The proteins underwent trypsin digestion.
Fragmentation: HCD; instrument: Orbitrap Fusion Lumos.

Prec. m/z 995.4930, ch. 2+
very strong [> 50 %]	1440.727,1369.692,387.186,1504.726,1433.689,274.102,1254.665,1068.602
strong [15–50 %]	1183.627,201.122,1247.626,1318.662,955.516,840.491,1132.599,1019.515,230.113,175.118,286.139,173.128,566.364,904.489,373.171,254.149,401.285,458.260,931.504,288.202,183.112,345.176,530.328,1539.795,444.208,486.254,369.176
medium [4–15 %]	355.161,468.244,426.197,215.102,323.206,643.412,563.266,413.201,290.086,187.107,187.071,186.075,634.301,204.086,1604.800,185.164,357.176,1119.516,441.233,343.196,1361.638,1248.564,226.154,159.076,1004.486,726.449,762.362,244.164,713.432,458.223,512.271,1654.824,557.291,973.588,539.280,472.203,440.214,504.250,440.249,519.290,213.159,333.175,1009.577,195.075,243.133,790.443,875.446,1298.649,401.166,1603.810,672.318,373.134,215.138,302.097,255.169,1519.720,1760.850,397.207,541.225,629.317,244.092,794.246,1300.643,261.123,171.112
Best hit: LSADVADADLDNM(ox)LEILR
Reliability: very high
Modifications: oxidation on M13
Bond coverage: 15 of 17
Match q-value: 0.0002
Neutral mass: 1988.971 Da
Peak labels: 173.128: a2, 175.118: y1, 183.112: b2-H2O, 201.122: b2, 244.164: a3, 254.149: b3-H2O, 274.102: int SAD, 286.139: int ADV, 288.202: y2, 302.097: int DAD, 357.176: int ADVA, 369.176: b4-H2O, 373.134: int ADAD, 373.171: int SADV, 387.186: b4, 401.166: int DVAD, 401.285: y3, 458.260: a5, 468.244: b5-H2O, 486.254: b5, 530.328: y4, 539.280: b6-H2O, 557.291: b6, 643.412: y5, 672.318: b7, 726.449: y6-CH4SO, 790.443: y6, 840.491: y7-CH4SO, 904.489: y7, 955.516: y8-CH4SO, 1019.515: y8, 1068.602: y9-CH4SO, 1132.599: y9, 1183.627: y10-CH4SO, 1247.626: y10, 1254.665: y11-CH4SO, 1300.643: y11-H2O, 1318.662: y11, 1369.692: y12-CH4SO, 1433.689: y12, 1440.727: y13-CH4SO, 1504.726: y13, 1539.795: y14-CH4SO, 1654.824: y15-CH4SO